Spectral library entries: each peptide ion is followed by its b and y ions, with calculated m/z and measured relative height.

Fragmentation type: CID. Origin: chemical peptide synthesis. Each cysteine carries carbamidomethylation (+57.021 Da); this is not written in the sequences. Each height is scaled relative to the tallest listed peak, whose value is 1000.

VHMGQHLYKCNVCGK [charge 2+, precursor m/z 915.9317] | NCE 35
364.1649 / 280 y3
368.1751 / 160 b3
402.2027 / 20 b7++
425.1966 / 40 b4
463.2333 / 70 y4
547.7819 / 10 b9++
553.2551 / 130 b5
571.2783 / 20 y9++
577.2762 / 90 y5
627.7972 / 60 b10++
639.8077 / 50 y10++
684.8186 / 30 b11++
690.3140 / 190 b6
732.3477 / 70 y12++
734.3528 / 140 b12++
737.3069 / 390 y6
797.8680 / 1000 y13++
803.3981 / 560 b7
814.3682 / 290 b13++
842.8789 / 260 b14++
865.4019 / 390 y7
866.3975 / 430 y14++
966.4614 / 460 b8
1028.4652 / 490 y8
1094.5564 / 230 b9
1141.5493 / 250 y9
1254.5870 / 30 b10
1278.6082 / 340 y10
1368.6300 / 100 b11
1406.6667 / 40 y11
1463.6882 / 240 y12
1467.6984 / 330 b12
1594.7288 / 140 y13
1627.7290 / 10 b13

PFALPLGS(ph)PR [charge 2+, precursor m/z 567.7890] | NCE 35
175.1190 / 10 y1
245.1284 / 100 b2
272.1717 / 140 y2
316.1656 / 310 b3
353.6678 / 20 y6++
429.2496 / 390 b4
439.1701 / 20 y3
496.1915 / 60 y4
519.2626 / 1000 y9++
526.3024 / 20 b5
609.2756 / 40 y5
639.3865 / 40 b6
696.4079 / 20 b7
706.3284 / 860 y6
819.4124 / 80 y7
863.4063 / 20 b8
890.4495 / 160 y8
960.4590 / 10 b9
1037.5179 / 10 y9

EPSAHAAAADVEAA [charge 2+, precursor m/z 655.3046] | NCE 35
290.1347 / 56 y3
389.2031 / 44 y4
461.2067 / 11 b10++
504.2300 / 89 y5
510.7409 / 133 b11++
522.2307 / 11 b5
575.2672 / 700 y6
590.7833 / 11 y13++
593.2678 / 67 b6
610.7808 / 1000 b13++
646.3043 / 167 y7
664.3049 / 33 b7
717.3414 / 189 y8
735.3420 / 78 b8
788.3785 / 467 y9
806.3792 / 167 b9
921.4061 / 78 b10
1020.4745 / 178 b11
1149.5171 / 78 b12

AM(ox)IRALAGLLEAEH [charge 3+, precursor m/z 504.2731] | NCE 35
156.0768 / 30 y1
219.0798 / 10 b2
243.1032 / 40 y4++
285.1194 / 30 y2
299.6452 / 260 y5++
336.6967 / 100 b6++
356.1565 / 340 y3
372.2153 / 210 b7++
384.6980 / 100 y7++
400.7260 / 210 b8++
420.2165 / 90 y8++
457.2680 / 980 b9++
476.7585 / 30 y9++
485.1991 / 1000 y4
488.2650 / 40 b4
513.8101 / 180 b10++
559.3021 / 30 b5
578.3314 / 190 b11++
590.3276 / 30 y11++
598.2831 / 1000 y5
613.8499 / 120 b12++
646.8697 / 80 y12++
672.3862 / 100 b6
678.3712 / 50 b13++
711.3672 / 70 y6
743.4233 / 160 b7
768.3887 / 190 y7
800.4447 / 270 b8
839.4258 / 70 y8
913.5288 / 360 b9

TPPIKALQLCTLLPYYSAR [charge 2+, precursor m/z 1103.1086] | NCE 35
333.1881 / 10 y3
409.2445 / 20 b4
496.2514 / 30 y4
537.3395 / 40 b5
608.3766 / 50 b6
659.3148 / 30 y5
678.8527 / 10 y11++
721.4607 / 80 b7
756.3675 / 1000 y6
849.5193 / 100 b8
869.4516 / 360 y7
898.9900 / 100 y15++
955.5320 / 20 y16++
962.6033 / 200 b9
982.5356 / 80 y8
1004.0584 / 300 y17++
1052.5848 / 170 y18++
1083.5834 / 150 y9
1122.6340 / 50 b10
1223.6816 / 50 b11
1243.6140 / 330 y10
1336.7657 / 190 b12
1356.6980 / 280 y11
1449.8497 / 500 b13
1484.7566 / 230 y12
1546.9026 / 20 b14
1597.8407 / 180 y13
1668.8778 / 250 y14
1709.9658 / 20 b15
1796.9728 / 30 y15
1873.0292 / 20 b16
1910.0568 / 70 y16

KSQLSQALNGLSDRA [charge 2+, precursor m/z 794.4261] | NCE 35
246.1561 / 108 y2
344.1928 / 36 b3
361.1830 / 48 y3
372.2060 / 24 b7++
448.2150 / 253 y4
457.2769 / 84 b4
485.7694 / 12 b9++
514.2802 / 12 b10++
522.7753 / 12 y10++
544.3090 / 72 b5
561.2991 / 108 y5
566.2913 / 12 y11++
570.8222 / 24 b11++
614.3383 / 24 b12++
618.3206 / 410 y6
622.8333 / 36 y12++
671.8517 / 36 b13++
672.3675 / 96 b6
686.8626 / 60 y13++
730.3786 / 301 y14++
732.3635 / 590 y7
743.4046 / 133 b7
749.9023 / 1000 b14++
845.4476 / 470 y8
856.4887 / 145 b8
916.4847 / 590 y9
970.5316 / 120 b9
1027.5531 / 120 b10
1044.5432 / 374 y10
1131.5753 / 928 y11
1140.6372 / 169 b11
1227.6692 / 48 b12
1244.6593 / 301 y12
1342.6962 / 181 b13
1372.7179 / 108 y13
1459.7500 / 289 y14

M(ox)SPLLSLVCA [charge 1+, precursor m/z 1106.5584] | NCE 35
445.2115 / 70 b4
462.2381 / 10 y4
549.2701 / 30 y5
558.2956 / 160 b5
645.3276 / 80 b6
662.3542 / 120 y6
758.4117 / 250 b7
775.4382 / 140 y7
857.4801 / 1000 b8
872.4910 / 440 y8
1017.5107 / 410 b9

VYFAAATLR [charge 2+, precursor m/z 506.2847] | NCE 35
175.1190 / 20 y1
263.1390 / 380 b2
288.2030 / 50 y2
375.2189 / 100 y7++
389.2507 / 130 y3
410.2074 / 170 b3
456.7505 / 30 y8++
460.2878 / 250 y4
481.2445 / 160 b4
531.3250 / 290 y5
552.2817 / 160 b5
602.3621 / 270 y6
623.3188 / 90 b6
724.3665 / 20 b7
749.4304 / 1000 y7
837.4505 / 10 b8
912.4938 / 30 y8

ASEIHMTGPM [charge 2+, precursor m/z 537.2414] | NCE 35
159.0764 / 50 b2
247.1111 / 700 y2
269.6346 / 190 b5++
288.1190 / 120 b3
304.1326 / 740 y3
335.1549 / 20 b6++
393.6855 / 20 y7++
401.2031 / 80 b4
405.1802 / 200 y4
414.1895 / 30 b8++
458.2068 / 380 y8++
462.7158 / 520 b9++
501.7228 / 320 y9++
669.3025 / 290 b6
673.2796 / 510 y6
770.3502 / 1000 b7
786.3637 / 360 y7
827.3716 / 770 b8
915.4063 / 340 y8
924.4244 / 20 b9
1002.4383 / 40 y9

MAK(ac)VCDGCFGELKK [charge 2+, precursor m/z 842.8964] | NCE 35
373.1904 / 810 b3
388.2918 / 110 y3
441.2311 / 10 y7++
469.7419 / 20 y8++
472.2588 / 210 b4
482.6879 / 20 b8++
517.3344 / 30 y4
527.2553 / 30 y9++
556.2221 / 50 b9++
574.3559 / 130 y5
584.7328 / 70 b10++
607.2706 / 20 y10++
632.2895 / 80 b5
649.2542 / 20 b11++
656.8049 / 80 y11++
705.7961 / 50 b12++
721.4243 / 150 y6
741.8576 / 590 y12++
747.3164 / 330 b6
769.8436 / 60 b13++
777.3762 / 150 y13++
804.3379 / 50 b7
881.4550 / 60 y7
938.4764 / 1000 y8
964.3685 / 40 b8
1053.5034 / 250 y9
1111.4369 / 50 b9
1168.4584 / 60 b10
1213.5341 / 810 y10
1297.5010 / 80 b11
1312.6024 / 490 y11
1410.5851 / 80 b12
1482.7080 / 30 y12
1538.6801 / 110 b13

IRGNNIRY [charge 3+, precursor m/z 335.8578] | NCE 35
135.5999 / 140 b2++
182.0812 / 209 y1
221.1321 / 70 b4++
226.1368 / 70 y3++
270.1924 / 465 b2
278.1535 / 256 b5++
283.1583 / 116 y4++
327.2139 / 163 b3
338.1823 / 70 y2
368.6905 / 1000 y6++
412.7461 / 279 b7++
441.2568 / 116 b4
446.7410 / 302 y7++
451.2664 / 326 y3
555.2997 / 186 b5
565.3093 / 23 y4